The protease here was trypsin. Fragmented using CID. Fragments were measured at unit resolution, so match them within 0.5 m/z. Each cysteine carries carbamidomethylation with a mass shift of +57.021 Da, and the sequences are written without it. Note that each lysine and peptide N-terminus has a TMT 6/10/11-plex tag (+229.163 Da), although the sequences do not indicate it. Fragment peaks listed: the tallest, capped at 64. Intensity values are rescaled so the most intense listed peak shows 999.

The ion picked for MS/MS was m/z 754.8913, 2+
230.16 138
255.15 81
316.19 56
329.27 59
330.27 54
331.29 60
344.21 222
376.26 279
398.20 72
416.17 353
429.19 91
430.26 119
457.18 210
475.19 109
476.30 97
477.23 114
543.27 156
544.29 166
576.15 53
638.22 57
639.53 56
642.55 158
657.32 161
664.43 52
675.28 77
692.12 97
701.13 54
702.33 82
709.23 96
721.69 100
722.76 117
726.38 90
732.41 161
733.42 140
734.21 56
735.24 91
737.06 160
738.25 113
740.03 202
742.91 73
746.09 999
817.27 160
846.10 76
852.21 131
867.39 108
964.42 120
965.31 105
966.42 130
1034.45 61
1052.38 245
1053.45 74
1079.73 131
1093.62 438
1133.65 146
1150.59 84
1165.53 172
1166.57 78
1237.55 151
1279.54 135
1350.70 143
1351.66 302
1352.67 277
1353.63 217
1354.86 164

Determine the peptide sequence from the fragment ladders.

For the precursor at m/z 754.8913 in charge state 2+, the neutral mass is 1507.768 Da.

The y ladder begins at 19.018 (water plus a proton) and is read from the C-terminus:
y ion 416.17: +397.15 = an unassigned stretch
y ion 852.21: +436.04 = an unassigned stretch
y ion 1052.38: +200.17 = a mass that would fit A + E, or L/I + S, or T + V
y ion 1165.53: +113.15 = L/I
What is left from the last y ion to MH+: 343.25 = N with the terminal +229.16

Reading from the N-terminal end, the b series starts at a proton (1.007):
b1 344.21: +343.20 = N with the terminal +229.16
b2 457.18: +112.97 = L/I
b3 544.29: +87.11 = S
b4 657.32: +113.03 = L/I
b5 817.27: +159.95 = C(+57.02)
b6 964.42: +147.15 = F
b7 1093.62: +129.20 = E
b8 1150.59: +56.97 = G
b9 1237.55: +86.96 = S
From: last b ion; to: whole peptide (MH+ - H2O); difference: 253.21 = a mass that would fit P + R

Putting the steps together: NLSLCFEGS[253.21 Da]. This is not a full sequence. L is written for L/I.

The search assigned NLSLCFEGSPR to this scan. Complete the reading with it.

253.21 Da is PR, whose residues add up to 253.154.
Its calculated mass is 1507.766 Da, and the precursor gives 1507.768.

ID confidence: 99%
Interpreted peaks:
- precursor-H2O++, 746.09
- b7, 1093.62
- y4, 416.17
- y9, 1052.38
- b1, 344.21
- b2, 457.18
- y10, 1165.53
- b3, 544.29
- b4, 657.32
- b5, 817.27
- b9, 1237.55
- y7, 852.21
- b6, 964.42
- a2, 429.19
- b8, 1150.59
- y2-NH3, 255.15
- y10 isotope, 1166.57
- y6-NH3, 675.28
- y9 isotope, 1053.45
- y4-H2O, 398.20
- y9-H2O, 1034.45
- b4-H2O, 639.53
- a1, 316.19